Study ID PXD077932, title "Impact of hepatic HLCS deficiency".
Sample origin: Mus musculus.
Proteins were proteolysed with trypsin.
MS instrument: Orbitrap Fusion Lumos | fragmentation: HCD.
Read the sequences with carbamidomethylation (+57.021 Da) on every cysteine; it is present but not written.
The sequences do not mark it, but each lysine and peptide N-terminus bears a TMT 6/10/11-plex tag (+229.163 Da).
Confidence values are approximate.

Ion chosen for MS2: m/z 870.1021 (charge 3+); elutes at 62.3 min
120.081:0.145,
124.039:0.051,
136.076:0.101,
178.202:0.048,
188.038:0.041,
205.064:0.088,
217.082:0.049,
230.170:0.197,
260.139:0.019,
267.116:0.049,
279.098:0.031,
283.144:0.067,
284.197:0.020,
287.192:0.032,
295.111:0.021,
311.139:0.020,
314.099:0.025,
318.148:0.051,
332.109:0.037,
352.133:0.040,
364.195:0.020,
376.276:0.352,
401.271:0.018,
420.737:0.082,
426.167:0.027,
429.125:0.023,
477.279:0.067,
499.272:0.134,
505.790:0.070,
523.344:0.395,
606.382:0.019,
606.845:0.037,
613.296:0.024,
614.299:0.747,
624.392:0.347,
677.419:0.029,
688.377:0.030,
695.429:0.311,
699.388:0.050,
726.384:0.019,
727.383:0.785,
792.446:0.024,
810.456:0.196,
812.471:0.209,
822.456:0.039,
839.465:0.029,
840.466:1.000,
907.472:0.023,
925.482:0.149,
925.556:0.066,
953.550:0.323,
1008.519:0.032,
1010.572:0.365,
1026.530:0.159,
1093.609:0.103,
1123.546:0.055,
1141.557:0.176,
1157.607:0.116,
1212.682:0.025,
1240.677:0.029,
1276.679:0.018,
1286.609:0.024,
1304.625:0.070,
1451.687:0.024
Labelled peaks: 376.276: y1 +K | 523.344: y2 +F | 624.392: y3 +T | 695.429: y4 +A | 810.456: y5 +D | 925.482: y6 +D | 1026.530: y7 +T | 1141.557: y8 +D | 1304.625: y9 +Y | 1451.687: y10 +F | 287.192: b1 +G | 499.272: b3 +PD | 614.299: b4 +D | 727.383: b5 +L | 840.466: b6 +L | 953.550: b7 +L | 1010.572: b8 +G | 1157.607: b9 +M[Oxidation] | 606.382: y3-H2O | 677.419: y4-H2O | 792.446: y5-H2O | 907.472: y6-H2O | 1008.519: y7-H2O | 1123.546: y8-H2O | 1286.609: y9-H2O | 822.456: b6-H2O | 1093.609: b9-CH4SO | 1240.677: b10-CH4SO | 699.388: a5 | 812.471: a6 | 925.556: a7 | 205.064: int GM[Oxidation] | 217.082: int DT | 267.116: int M[Oxidation]F-CO | 279.098: int YD | 283.144: int FY-CO | 284.197: int LLG | 295.111: int M[Oxidation]F | 311.139: int FY | 314.099: int DTD-H2O | 318.148: int LGM[Oxidation] | 332.109: int DTD | 352.133: int GM[Oxidation]F | 426.167: int FYD | 120.081: immonium F | 136.076: immonium Y | 230.170: cleaved tag
Putative IDs:
#1 GPDDLLLGM[Oxidation]FYDTDDATFK | 0.99
PTMs: oxidation on M9
Precursor error: +0.9 ppm
Matched intensity: 92%
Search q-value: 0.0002
Protein: CD302 antigen (Cd302, Q9DCG2)
Protein positions: 83-101
Protein's organism: Mus musculus
Stretches of unproven order: P2-D3